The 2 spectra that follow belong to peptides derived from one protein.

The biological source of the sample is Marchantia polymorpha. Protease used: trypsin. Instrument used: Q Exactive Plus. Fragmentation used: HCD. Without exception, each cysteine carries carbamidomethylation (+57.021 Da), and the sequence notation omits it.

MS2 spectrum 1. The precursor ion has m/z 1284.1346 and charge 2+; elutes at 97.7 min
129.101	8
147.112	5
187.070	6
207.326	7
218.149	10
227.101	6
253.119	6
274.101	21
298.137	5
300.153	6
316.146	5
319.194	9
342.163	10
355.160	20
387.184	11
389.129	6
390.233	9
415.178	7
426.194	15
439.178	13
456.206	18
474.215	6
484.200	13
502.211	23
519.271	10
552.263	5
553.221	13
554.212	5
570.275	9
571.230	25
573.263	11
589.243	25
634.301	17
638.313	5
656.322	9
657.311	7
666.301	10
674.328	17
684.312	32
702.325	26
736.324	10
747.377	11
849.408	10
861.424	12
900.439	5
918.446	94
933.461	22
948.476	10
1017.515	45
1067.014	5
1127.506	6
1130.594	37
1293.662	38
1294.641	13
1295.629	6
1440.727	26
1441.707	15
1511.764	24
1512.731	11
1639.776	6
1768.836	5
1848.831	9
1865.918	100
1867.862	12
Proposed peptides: {"SGELDSLPEQAFYLVGNIDEATAK": "99%"}
Peak identities: y1-H2O at 129.10; y1 at 147.11; int(GE) at 187.07; y2 at 218.15; int(PE) at 227.10; b3 at 274.10; int(LDS-H2O) at 298.14; int(GEL) at 300.15; int(LDS) at 316.15; y3 at 319.19; int(PEQ) at 355.16; b4 at 387.18; y4 at 390.23; int(GELD) at 415.18; int(PEQA) at 426.19; a5 at 474.22; b5-H2O at 484.20; b5 at 502.21; y5 at 519.27; b6-H2O at 571.23; int(PEQAF) at 573.26; b6 at 589.24; y6 at 634.30; a7 at 674.33; b7-H2O at 684.31; b7 at 702.33; int(PEQAFY) at 736.32; y7 at 747.38; y8 at 861.42; y9-H2O at 900.44; y9 at 918.45; y17(2+) at 933.46; y10 at 1017.52; b11 at 1127.51; y11 at 1130.59; y12 at 1293.66; y13 at 1440.73; y14 at 1511.76; y17 at 1865.92

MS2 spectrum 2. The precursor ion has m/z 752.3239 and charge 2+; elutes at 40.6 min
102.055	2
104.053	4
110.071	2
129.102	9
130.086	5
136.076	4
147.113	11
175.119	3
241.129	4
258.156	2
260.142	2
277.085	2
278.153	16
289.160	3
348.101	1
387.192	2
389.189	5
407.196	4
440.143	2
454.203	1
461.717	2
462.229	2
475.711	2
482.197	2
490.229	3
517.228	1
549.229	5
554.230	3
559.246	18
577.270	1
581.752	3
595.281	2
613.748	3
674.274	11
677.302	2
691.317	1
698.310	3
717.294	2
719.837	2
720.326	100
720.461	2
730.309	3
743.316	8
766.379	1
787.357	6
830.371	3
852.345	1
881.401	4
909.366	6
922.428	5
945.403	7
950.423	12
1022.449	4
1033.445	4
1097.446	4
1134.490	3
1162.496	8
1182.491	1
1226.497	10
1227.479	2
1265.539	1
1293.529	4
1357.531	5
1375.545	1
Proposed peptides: {"TREGN(deam)DLYM(ox)EMK": "98%"}
Peak identities: imm(E) at 102.06; imm(M) at 104.05; y1-H2O at 129.10; y1-NH3 at 130.09; imm(Y) at 136.08; y1 at 147.11; b2-NH3 at 241.13; b2 at 258.16; y2-H2O at 260.14; int(M(ox)E) at 277.09; y2 at 278.15; y3-H2O at 389.19; y3 at 407.20; b8(2+) at 475.71; y4-CH4SO at 490.23; b9(2+) at 549.23; y4 at 554.23; b5 at 559.25; b10(2+) at 613.75; b6 at 674.27; y5 at 717.29; prec-CH4SO(2+) at 720.33; prec-H2O(2+) at 743.32; y6-CH4SO at 766.38; b7 at 787.36; y6 at 830.37; y7-CH4SO at 881.40; a8 at 922.43; y7 at 945.40; b8 at 950.42; b9 at 1097.45; b10-CH4SO at 1162.50; y10-CH4SO at 1182.49; b10 at 1226.50; b11 at 1357.53

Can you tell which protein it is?
ATP synthase subunit beta, chloroplastic (atpB, P06284).

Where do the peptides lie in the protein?
TREGNDLYMEMK (204-215), SGELDSLPEQAFYLVGNIDEATAK (461-484).

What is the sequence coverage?
The protein has 492 residues and they cover 36 of them (7%).